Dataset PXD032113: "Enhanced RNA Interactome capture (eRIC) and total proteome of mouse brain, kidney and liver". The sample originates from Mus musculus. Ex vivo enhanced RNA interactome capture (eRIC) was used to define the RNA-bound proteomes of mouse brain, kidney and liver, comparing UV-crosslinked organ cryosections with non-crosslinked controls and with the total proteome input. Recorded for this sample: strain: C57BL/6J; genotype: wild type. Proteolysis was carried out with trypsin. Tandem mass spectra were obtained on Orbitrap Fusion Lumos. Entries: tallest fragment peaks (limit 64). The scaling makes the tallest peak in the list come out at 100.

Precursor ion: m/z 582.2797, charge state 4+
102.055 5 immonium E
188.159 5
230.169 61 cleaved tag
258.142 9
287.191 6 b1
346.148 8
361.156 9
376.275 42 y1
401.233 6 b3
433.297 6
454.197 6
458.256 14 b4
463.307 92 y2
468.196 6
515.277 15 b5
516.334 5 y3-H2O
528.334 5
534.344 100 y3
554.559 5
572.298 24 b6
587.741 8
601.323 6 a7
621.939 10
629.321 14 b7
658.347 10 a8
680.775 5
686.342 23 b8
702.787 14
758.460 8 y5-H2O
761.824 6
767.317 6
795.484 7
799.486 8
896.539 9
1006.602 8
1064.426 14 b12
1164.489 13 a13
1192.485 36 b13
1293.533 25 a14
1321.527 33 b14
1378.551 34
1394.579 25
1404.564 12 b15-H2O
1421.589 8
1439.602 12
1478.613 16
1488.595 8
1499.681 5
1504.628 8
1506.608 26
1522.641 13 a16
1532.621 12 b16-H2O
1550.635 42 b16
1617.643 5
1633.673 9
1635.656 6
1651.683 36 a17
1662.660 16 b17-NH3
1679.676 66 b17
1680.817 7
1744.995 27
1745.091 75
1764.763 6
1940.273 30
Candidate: (tmt)-GGGGGGGGPGGEQETQELASK(tmt) with a calcium ion in place of two protons (+37.947 Da); the site is not settled (high, 90%)
Protein: Transcriptional regulator protein Pur-beta (Purb, O35295)
Protein positions: 29-49
Measured neutral mass: 2325.090 Da